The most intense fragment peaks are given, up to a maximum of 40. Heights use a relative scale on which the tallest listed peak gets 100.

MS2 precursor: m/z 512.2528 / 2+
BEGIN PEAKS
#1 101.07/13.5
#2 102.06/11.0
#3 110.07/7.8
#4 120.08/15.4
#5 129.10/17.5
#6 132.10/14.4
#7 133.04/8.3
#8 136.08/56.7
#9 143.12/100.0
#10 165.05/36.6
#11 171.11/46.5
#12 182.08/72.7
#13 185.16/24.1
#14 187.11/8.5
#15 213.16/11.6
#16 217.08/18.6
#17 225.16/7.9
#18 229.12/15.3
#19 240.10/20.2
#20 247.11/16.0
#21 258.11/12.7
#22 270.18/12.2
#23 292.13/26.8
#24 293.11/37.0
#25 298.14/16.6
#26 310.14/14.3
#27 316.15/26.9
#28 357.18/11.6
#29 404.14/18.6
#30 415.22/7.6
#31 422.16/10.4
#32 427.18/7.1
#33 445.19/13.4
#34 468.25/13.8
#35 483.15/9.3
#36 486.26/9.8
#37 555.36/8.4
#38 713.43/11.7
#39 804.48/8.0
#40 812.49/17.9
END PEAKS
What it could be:
  GIVSEVEQY - firm, 99%
Formula: C45H70N10O17
Calculated monoisotopic mass: 1022.4920 Da
Precursor error: -1.0 ppm
Share of listed intensity explained: 75%
Bond coverage: 5 of 8
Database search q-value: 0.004
Source protein: Cytoplasmic dynein 1 heavy chain 1 (DYNC1H1, Q14204)
Protein positions: 1042-1050
Species: Homo sapiens
Observed mass: 1022.491 Da
Peptide ends: one end was not made by the enzyme
Marked peaks:
  101.07 immonium Q
  102.06 immonium E
  136.08 immonium Y
  143.12 a2
  171.11 b2
  182.08 y1
  185.16 int IV-CO
  187.11 int VS
  213.16 int IV
  217.08 int SE
  229.12 int EV
  240.10 int EQ-H2O
  258.11 int EQ
  270.18 b3
  292.13 y2-H2O
  293.11 y2-NH3
  298.14 int VSE-H2O
  310.14 y2
  316.15 int VSE
  357.18 int VEQ
  415.22 int VSEV
  422.16 y3-NH3
  445.19 int SEVE
  468.25 b5-H2O
  486.26 b5

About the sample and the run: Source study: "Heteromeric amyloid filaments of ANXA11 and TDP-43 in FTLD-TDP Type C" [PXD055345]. Material from Homo sapiens was analysed. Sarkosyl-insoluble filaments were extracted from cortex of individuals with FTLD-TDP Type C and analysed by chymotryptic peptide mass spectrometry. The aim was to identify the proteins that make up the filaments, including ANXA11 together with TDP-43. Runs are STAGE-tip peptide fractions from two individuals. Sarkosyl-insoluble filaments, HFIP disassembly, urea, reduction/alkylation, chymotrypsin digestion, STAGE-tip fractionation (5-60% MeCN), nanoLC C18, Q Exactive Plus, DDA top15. Sample conditions: material: prefrontal cortex, sarkosyl-insoluble filament extract; clinical group: FTLD-TDP type C; extract: sarkosyl-insoluble, chymotrypsin digest; fraction: 1. Proteolysis was carried out with chymotrypsin. MS/MS on Q Exactive Plus, fragmentation by HCD.